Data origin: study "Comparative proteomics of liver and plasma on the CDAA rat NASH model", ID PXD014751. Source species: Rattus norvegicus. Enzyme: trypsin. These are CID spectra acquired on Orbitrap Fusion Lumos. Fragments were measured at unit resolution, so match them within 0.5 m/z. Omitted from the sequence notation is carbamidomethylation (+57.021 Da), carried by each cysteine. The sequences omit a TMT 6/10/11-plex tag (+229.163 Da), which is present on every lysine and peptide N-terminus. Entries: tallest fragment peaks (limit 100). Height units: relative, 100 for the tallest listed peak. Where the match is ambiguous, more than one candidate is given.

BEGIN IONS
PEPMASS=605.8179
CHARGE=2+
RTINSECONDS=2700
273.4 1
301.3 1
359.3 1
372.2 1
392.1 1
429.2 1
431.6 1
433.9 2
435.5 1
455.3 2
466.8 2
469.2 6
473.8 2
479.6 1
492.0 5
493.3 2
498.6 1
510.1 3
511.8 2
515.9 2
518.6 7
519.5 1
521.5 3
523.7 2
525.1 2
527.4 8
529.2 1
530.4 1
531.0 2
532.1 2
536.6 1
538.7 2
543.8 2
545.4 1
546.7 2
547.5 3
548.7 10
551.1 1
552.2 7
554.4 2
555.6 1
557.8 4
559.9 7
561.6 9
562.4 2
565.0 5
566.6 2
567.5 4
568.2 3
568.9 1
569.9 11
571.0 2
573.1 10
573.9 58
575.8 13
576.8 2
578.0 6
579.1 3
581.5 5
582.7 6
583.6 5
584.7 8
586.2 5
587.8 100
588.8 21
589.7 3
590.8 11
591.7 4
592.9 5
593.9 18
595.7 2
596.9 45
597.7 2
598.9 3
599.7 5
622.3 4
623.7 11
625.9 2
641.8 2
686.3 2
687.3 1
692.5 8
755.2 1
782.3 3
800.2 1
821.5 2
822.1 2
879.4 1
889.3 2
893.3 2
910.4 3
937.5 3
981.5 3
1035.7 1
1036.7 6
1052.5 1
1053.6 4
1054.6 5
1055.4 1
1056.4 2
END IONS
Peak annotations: 622.3: y_6, 910.4: y_8 +QC, 686.3: b_4, 937.5: b_7 +GGH, 1036.7: b_8 +V, 893.3: y_8-NH3, 596.9: precursor-H2O^2
Top hit: AQCPGGHVR [0.65]